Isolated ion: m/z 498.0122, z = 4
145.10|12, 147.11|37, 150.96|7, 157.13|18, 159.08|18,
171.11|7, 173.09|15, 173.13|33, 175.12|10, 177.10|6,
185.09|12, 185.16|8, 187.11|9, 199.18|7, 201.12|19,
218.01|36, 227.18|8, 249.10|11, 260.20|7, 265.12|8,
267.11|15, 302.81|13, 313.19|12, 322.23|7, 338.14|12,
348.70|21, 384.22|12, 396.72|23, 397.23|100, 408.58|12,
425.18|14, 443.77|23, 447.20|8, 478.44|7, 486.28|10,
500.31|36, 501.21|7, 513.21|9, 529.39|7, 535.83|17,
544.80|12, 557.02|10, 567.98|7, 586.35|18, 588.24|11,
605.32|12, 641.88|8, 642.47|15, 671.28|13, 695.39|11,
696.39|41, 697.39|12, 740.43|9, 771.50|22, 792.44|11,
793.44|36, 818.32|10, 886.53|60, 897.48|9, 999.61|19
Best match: SAEHYTETALDEIRLLK - high
Mods: none | Molecular formula: C87H141N23O30 | Theoretical neutral mass: 1988.0215 Da | Precursor error: -0.9 ppm | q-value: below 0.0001 | Neutral mass: 1988.020 Da | Residues the ladder does not order: S1-A2, T6-E7, R14-L15
Assigned peaks:
ion	m/z
y1	147.11
b2	159.08
y2	260.20
int AEH	338.14
b4	425.18
y7²⁺	443.77
y8²⁺	500.31
int AEHY	501.21
y4	529.39
y9²⁺	535.83
y14³⁺	567.98
y10²⁺	586.35
b5	588.24
y11-H2O²⁺	641.88
y5	642.47
b6-H2O	671.28
y6	771.50
b7	818.32
y7	886.53
y8	999.61

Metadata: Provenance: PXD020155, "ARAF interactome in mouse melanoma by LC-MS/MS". This sample is of Mus musculus origin. Proteins were subjected to digestion with trypsin. The fragmentation method was HCD, and the measurements were made on Q Exactive HF-X.